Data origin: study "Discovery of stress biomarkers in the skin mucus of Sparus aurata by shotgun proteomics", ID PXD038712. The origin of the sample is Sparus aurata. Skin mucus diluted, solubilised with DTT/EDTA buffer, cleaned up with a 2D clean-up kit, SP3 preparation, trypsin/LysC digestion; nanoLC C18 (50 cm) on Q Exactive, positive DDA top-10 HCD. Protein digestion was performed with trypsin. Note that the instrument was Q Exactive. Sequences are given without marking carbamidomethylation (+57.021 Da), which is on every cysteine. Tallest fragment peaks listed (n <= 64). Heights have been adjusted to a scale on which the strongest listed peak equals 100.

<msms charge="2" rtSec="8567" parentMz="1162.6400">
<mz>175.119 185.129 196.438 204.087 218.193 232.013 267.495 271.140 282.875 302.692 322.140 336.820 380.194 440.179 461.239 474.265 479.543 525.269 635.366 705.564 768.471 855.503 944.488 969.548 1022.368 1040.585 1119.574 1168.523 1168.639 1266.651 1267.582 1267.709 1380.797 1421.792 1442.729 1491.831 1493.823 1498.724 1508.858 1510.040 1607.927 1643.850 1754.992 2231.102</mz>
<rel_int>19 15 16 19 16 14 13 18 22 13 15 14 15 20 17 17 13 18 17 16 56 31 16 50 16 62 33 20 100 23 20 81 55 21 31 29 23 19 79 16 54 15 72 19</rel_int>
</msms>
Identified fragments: 175.119 is y1 | 185.129 is b2 | 271.140 is int(NGV) | 768.471 is y8 | 855.503 is y9 | 944.488 is b9 | 969.548 is y10 | 1040.585 is y11 | 1168.639 is y12 | 1267.709 is y13 | 1380.797 is y14 | 1491.831 is y15-NH3 | 1508.858 is y15 | 1607.927 is y16 | 1754.992 is y17
Match: AIDNGVFVQLVQANSPAALAGLR (prob. 99%)
Modified residues: none
Chemical formula: C103H170N30O31
Monoisotopic mass: 2323.2648 Da
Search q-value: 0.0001
Protein: Syndecan binding protein (syntenin) 2 (sdcbp2, A0A671WV36)
Protein positions: 135-157
Species: Sparus aurata
Stretches of unproven order: A1-I2, D3-V6, P16-L22